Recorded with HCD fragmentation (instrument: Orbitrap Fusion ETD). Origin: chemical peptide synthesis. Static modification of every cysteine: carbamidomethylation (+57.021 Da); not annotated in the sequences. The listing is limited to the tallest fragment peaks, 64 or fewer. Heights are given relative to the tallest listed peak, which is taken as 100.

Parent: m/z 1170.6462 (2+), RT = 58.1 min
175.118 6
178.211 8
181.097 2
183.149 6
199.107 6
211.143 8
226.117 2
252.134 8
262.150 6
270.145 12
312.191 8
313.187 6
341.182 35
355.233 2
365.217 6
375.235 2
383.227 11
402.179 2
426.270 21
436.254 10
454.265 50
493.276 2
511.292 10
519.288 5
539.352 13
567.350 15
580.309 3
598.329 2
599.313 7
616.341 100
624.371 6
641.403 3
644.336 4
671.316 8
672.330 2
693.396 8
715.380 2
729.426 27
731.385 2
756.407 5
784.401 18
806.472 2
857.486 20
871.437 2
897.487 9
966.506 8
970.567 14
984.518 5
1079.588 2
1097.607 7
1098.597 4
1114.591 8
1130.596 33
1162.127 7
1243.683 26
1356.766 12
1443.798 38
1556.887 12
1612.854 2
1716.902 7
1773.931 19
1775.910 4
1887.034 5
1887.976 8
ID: IPTAALGCISLLCLQLPGSLSR [99%]
Mods: only the fixed ones; Formula: C102H178N28O30S2; Mass error: +3.1 ppm; Matched intensity: 89%; Bond coverage: 19 of 21; Neutral mass: 2339.278 Da; Order not fixed by the main ion series: I1-P2, G18-S19
Ion assignments: 616.341 y6, 454.265 b5, 1443.798 y13, 341.182 internal PTAA, 1130.596 y10, 729.426 y7, 1243.683 y11, 426.270 a5, 857.486 y8, 1773.931 y16, 784.401 b8, 567.350 b6, 970.567 y9, 539.352 a6, 1556.887 y14, 1356.766 y12, 270.145 internal PTA, 383.227 b4, 436.254 b5-H2O, 511.292 internal PTAALG, 897.487 b9, 312.191 b3, 966.506 b10-H2O, 252.134 internal PTA-H2O, 211.143 b2, 1097.607 b11, 1716.902 y15, 599.313 y6-NH3, 1162.127 precursor-NH3²⁺, 262.150 y2, 183.149 a2, 313.187 internal AALG, 175.118 y1, 624.371 b7, 365.217 b4-H2O, 199.107 internal PT, 984.518 b10, 519.288 y5, 756.407 a8, 1098.597 b11 M+1, 355.233 a4, 181.097 internal PT-H2O, 1079.588 b11-H2O, 402.179 internal CLQ, 598.329 y6-H2O, 375.235 y3